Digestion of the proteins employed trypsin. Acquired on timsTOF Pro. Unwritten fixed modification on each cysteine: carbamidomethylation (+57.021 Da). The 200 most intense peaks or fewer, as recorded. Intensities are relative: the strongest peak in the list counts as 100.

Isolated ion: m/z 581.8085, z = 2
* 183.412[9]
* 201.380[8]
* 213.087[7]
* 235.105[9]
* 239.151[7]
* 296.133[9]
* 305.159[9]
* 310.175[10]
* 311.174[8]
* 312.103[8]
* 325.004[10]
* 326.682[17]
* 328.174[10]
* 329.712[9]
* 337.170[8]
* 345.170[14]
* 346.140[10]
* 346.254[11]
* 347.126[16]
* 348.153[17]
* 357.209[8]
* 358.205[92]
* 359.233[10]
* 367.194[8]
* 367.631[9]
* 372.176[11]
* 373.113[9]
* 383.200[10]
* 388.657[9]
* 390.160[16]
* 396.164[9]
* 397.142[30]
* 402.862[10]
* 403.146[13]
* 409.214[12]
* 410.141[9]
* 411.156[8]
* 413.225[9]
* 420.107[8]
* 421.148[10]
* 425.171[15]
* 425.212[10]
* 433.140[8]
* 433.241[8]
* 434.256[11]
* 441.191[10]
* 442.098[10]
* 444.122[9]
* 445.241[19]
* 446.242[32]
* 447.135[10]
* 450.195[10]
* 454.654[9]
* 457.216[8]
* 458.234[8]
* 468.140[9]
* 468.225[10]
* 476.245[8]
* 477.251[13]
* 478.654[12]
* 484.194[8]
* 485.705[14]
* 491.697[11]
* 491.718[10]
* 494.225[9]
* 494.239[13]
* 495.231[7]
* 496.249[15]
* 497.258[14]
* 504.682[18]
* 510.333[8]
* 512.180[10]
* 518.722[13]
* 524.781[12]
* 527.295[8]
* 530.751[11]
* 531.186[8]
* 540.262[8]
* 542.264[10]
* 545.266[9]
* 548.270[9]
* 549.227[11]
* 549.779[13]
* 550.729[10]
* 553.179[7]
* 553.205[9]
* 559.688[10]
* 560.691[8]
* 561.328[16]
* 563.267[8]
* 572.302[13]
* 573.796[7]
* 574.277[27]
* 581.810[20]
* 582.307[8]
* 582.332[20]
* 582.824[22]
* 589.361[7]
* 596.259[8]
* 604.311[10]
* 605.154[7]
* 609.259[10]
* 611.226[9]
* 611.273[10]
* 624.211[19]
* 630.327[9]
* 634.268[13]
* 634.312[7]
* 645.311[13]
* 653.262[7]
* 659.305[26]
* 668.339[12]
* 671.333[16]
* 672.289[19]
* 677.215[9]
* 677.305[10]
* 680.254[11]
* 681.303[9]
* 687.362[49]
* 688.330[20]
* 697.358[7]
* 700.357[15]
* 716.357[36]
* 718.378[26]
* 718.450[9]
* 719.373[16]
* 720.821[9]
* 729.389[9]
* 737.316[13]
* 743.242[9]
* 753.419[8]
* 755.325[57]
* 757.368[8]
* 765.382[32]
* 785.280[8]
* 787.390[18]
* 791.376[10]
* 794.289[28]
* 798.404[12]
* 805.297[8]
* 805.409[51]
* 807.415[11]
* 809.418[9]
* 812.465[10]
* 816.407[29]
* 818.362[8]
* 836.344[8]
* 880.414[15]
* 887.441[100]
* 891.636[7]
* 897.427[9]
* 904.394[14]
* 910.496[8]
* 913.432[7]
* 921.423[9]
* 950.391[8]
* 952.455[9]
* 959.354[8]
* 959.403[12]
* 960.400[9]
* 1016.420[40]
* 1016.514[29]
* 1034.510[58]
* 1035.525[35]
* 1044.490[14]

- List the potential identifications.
  - KFAELESPNK	high, 99%

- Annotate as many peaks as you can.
  348.153 int FAE, 358.205 y3, 372.176 int ELE, 445.241 y4, 458.234 b4-H2O, 476.245 b4, 572.302 b5-NH3, 574.277 y5, 581.810 precursor++, 582.307 precursor++ iso1, 687.362 y6, 700.357 b6-H2O, 718.378 b6, 787.390 b7-H2O, 798.404 y7-H2O, 805.409 b7, 816.407 y7, 887.441 y8, 1016.514 b9, 1034.510 y9